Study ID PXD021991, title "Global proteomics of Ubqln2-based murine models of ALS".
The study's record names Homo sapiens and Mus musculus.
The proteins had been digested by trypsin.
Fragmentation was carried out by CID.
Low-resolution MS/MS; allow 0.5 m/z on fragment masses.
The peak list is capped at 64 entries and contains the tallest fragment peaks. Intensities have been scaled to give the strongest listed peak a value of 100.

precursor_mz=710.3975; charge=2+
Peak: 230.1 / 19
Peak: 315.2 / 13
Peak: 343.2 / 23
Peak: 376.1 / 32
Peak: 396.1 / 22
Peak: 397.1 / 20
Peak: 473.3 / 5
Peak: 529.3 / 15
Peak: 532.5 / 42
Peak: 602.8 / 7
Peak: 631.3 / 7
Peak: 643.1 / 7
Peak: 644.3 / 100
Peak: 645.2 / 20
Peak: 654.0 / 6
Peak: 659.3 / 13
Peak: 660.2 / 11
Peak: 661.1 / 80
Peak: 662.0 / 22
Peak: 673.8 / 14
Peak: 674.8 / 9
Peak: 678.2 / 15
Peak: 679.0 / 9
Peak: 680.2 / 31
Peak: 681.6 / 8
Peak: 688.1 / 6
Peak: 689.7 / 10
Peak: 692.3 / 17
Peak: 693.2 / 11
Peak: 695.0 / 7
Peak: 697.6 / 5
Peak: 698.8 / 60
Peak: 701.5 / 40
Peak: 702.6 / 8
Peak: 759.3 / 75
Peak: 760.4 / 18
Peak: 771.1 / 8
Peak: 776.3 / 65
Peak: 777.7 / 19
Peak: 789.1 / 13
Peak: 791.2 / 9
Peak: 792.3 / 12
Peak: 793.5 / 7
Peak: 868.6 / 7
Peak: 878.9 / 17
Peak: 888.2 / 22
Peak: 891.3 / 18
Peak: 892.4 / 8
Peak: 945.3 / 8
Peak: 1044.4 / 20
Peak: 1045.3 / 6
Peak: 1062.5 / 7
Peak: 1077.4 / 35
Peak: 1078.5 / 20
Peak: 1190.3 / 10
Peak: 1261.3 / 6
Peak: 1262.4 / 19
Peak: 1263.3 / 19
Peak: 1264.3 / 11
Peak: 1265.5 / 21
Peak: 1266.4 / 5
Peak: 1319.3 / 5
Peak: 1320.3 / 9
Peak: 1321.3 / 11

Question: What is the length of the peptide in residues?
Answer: 8 residues.

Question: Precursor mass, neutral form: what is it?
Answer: Subtract 1.00728 from the m/z and multiply the result by 2: 1418.780 Da.

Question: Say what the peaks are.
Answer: y1 +K[+229.1629] 376.1; y4 +EGV 661.1; y5 +D 776.3; y6 +D 891.3; y7 +W 1077.4; b1 +[+229.1629]-L 343.2; b2 +W 529.3; b3 +D 644.3; b4 +D 759.3; b5 +E 888.2; b6 +G 945.3; b7 +V 1044.4; y4-18 643.1; a1 315.2; prec-18^2 701.5; b3 13C 645.2; y4 13C 662.0; b4 13C 760.4; y6 13C 892.4; b7 13C 1045.3; y7 13C 1078.5

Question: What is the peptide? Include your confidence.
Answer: [+229.1629]-LWDDEGVK[+229.1629] [confident, 99%]

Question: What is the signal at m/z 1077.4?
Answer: The signal at m/z 1077.4 corresponds to y7, namely the last 7 residues (WDDEGVK), charge 1+.

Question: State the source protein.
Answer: Guanine nucleotide-binding protein G(olf) subunit alpha (GNAL, P38405, Homo sapiens), residues 140 to 147; it is shared, with other genes numbering 1.

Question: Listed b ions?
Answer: b1, b2, b3, b4, b5, b6 and b7.

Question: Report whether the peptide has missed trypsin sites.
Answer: None.